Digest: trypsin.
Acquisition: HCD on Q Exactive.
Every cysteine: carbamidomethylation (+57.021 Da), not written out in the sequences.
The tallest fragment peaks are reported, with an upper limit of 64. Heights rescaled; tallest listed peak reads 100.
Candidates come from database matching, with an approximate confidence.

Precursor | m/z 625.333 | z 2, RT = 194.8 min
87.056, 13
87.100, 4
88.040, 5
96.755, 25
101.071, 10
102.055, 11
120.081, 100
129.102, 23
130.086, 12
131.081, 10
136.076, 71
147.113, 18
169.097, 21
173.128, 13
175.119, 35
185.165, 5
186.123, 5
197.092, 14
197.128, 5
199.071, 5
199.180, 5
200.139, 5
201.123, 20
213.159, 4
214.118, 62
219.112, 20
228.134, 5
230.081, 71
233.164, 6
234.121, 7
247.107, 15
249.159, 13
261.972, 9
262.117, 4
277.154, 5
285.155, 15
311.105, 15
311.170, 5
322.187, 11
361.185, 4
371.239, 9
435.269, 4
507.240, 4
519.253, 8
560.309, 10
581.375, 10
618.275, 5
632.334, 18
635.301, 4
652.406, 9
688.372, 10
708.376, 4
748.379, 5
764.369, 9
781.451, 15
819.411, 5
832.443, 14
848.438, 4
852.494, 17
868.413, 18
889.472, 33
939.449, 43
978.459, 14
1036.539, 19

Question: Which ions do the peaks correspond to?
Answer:
m/z 175.12: y(1) +R
m/z 519.25: y(4) +NTE
m/z 632.33: y(5) +L
m/z 832.44: y(7) +SI
m/z 889.47: y(8) +G
m/z 1036.54: y(9) +F
m/z 214.12: b(2) +VN
m/z 361.19: b(3) +F
m/z 197.09: b(2)-17
m/z 186.12: a(2)
m/z 87.06: imm. N
m/z 102.06: imm. E
m/z 120.08: imm. F

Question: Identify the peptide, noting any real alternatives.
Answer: VNFGSILNTER
Probability: 99%

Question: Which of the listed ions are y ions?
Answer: y1, y4, y5, y7, y8 and y9.

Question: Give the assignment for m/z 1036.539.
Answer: The peak at m/z 1036.539 is y(9): the last 9 residues (FGSILNTER), charge 1+.

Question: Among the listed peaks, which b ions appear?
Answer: b2 and b3.

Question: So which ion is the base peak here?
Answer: You are looking at imm. F at m/z 120.081, which corresponds to the immonium ion of phenylalanine.